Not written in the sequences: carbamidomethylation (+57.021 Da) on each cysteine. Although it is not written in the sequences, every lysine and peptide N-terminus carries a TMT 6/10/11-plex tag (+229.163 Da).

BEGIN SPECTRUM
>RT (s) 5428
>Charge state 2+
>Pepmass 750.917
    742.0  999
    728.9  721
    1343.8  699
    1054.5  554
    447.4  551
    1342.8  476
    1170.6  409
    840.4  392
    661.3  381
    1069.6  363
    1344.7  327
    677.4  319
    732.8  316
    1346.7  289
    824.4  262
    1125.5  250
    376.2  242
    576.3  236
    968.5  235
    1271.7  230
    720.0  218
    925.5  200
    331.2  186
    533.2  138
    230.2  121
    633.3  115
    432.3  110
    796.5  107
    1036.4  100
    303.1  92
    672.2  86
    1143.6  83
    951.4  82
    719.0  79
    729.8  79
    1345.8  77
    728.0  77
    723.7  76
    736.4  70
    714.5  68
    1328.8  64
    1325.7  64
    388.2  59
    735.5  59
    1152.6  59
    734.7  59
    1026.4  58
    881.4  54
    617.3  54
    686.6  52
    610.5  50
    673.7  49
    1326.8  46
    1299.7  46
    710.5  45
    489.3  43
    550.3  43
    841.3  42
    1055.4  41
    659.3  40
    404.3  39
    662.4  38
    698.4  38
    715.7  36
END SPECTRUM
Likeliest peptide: TTTQYTEAK (0.99)
PTMs: only the fixed ones
Molecular formula: C60[13C]8H111N13[15N]2O22
Calculated mass: 1499.8237 Da
Matched intensity: 57%
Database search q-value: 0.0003
Protein's organism: Rattus norvegicus
Peptide ends: one end was not made by the enzyme
Interpreted peaks: 303.1 a1 | 331.2 b1 | 376.2 y1 | 404.3 a2 | 432.3 b2 | 447.4 y2 | 533.2 b3 | 576.3 y3 | 633.3 a4 | 659.3 y4-H2O | 661.3 b4 | 662.4 b4 13C | 677.4 y4 | 742.0 parent-H2O^2+ | 796.5 a5 | 824.4 b5 | 840.4 y5 | 841.3 y5 13C | 925.5 b6 | 951.4 y6-NH3 | 968.5 y6 | 1026.4 a7 | 1036.4 b7-H2O | 1054.5 b7 | 1055.4 b7 13C | 1069.6 y7 | 1125.5 b8 | 1152.6 y8-H2O | 1170.6 y8

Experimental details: Sample from Rattus norvegicus. Conditions of this sample: strain: Han Wistar (RjHan:WI); time: 12 weeks on diet; diet: CDAA and CSAA animals mixed in one TMT plex. Peptides were produced with trypsin as the protease. MS instrument: Orbitrap Fusion Lumos | fragmentation: CID. Low-resolution MS/MS; allow 0.5 m/z on fragment masses.